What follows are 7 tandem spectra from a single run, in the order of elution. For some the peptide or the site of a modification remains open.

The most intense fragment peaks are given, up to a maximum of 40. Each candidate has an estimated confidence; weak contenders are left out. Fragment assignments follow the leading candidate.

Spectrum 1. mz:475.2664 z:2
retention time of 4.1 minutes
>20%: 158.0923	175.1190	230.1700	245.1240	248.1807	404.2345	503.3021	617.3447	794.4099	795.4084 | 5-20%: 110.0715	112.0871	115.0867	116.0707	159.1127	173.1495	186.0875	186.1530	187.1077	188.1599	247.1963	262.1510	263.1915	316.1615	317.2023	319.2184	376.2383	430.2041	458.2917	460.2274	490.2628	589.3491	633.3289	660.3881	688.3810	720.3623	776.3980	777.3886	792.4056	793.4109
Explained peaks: none made
Best match: unknown

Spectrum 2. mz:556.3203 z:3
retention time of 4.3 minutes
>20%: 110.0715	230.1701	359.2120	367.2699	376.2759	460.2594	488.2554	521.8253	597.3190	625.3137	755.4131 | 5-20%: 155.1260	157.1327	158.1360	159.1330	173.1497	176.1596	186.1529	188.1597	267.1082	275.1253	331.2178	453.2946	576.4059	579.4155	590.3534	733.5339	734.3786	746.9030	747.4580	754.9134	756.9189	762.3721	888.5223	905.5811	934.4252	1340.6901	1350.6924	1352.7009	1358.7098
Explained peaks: 376.2759 y1 +K(tmt) | 733.5339 y2 +K(tmt) | 367.2699 y2^2+ | 905.5811 y4 +GD | 453.2946 y4^2+ | 521.8253 y5^2+ +H | 590.3534 y6^2+ +H | 359.2120 b1 +(tmt)-E | 488.2554 b2 +E | 625.3137 b3 +H | 762.3721 b4 +H | 934.4252 b6 +GD | 331.2178 a1 | 460.2594 a2 | 597.3190 a3 | 734.3786 a4 | 267.1082 int(EH) | 275.1253 int(HH) | 110.0715 immonium H | 230.1701 whole tag
Best match: (tmt)-EEHHGDK(tmt)K(tmt)
Confidence: high, 99%
Alternatives: -

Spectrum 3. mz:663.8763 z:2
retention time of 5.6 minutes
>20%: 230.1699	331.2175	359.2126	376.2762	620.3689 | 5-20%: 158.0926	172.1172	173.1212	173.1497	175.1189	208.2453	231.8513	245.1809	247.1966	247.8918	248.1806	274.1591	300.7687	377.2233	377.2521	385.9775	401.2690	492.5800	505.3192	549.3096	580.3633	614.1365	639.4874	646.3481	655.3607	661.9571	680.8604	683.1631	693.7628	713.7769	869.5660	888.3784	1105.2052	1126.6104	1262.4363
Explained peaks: none made
Best match: not identified

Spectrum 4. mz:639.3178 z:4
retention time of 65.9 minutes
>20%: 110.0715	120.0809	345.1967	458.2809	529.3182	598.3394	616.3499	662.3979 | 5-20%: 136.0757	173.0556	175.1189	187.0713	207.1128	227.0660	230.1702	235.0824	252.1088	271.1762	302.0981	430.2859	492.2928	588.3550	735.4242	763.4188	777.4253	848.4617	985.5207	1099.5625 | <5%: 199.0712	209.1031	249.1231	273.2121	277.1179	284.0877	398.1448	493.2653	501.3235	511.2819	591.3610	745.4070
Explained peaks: 175.1189 y1 +R | 492.2928 y4 +GFI | 591.3610 y5 +V | 662.3979 y6 +A | 777.4253 y7 +D | 848.4617 y8 +A | 985.5207 y9 +H | 493.2653 y9^2+ | 1099.5625 y10 +N | 345.1967 b1 +(tmt)-D | 458.2809 b2 +I | 529.3182 b3 +A | 616.3499 b4 +S | 763.4188 b5 +F | 271.1762 y2-NH3 | 598.3394 b4-H2O | 745.4070 b5-H2O | 430.2859 a2 | 501.3235 a3 | 588.3550 a4 | 735.4242 a5 | 173.0556 int(DG) | 187.0713 int(GE) | 209.1031 int(HA) | 249.1231 int(FE-CO) | 252.1088 int(NH) | 277.1179 int(FE) | 284.0877 int(EDG-H2O) | 302.0981 int(EDG) | 110.0715 immonium H | 120.0809 immonium F | 136.0757 immonium Y | 230.1702 whole tag
Best match: (tmt)-DIASFEDGEVYNHADAVGFIR
Confidence: high, 99%
Alternatives: -

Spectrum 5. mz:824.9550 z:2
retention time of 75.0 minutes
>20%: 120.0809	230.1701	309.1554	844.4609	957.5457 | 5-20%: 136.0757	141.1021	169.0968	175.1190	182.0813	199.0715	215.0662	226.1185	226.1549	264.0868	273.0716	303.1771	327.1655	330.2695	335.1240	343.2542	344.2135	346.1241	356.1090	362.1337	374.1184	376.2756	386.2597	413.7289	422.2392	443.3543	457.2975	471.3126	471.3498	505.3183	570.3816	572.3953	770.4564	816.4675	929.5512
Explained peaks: none made
Best match: not identified

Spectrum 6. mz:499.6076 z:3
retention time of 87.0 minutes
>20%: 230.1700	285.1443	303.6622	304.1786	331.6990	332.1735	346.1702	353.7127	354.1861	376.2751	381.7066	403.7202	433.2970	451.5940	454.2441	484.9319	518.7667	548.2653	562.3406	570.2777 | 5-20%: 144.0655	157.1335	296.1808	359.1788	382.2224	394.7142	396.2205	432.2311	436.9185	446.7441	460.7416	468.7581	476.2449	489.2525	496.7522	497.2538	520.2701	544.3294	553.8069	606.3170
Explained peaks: none made
Best match: unknown

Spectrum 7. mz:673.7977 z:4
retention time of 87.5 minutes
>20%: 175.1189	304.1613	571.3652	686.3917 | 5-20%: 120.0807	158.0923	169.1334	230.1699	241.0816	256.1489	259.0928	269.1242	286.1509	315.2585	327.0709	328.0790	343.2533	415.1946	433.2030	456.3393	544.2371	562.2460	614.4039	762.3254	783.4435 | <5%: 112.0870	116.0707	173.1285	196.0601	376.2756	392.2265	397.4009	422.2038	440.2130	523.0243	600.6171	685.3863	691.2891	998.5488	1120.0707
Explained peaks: none made
Best match: unidentified

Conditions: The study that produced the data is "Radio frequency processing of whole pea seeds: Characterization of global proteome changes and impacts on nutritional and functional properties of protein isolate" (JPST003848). The sample was prepared from Lathyrus oleraceus subsp. oleraceus. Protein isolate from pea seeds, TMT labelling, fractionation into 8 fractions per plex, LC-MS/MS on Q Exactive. Recorded for this sample: material: seed protein isolate. The enzyme used for digestion was trypsin. Acquisition: HCD on Q Exactive.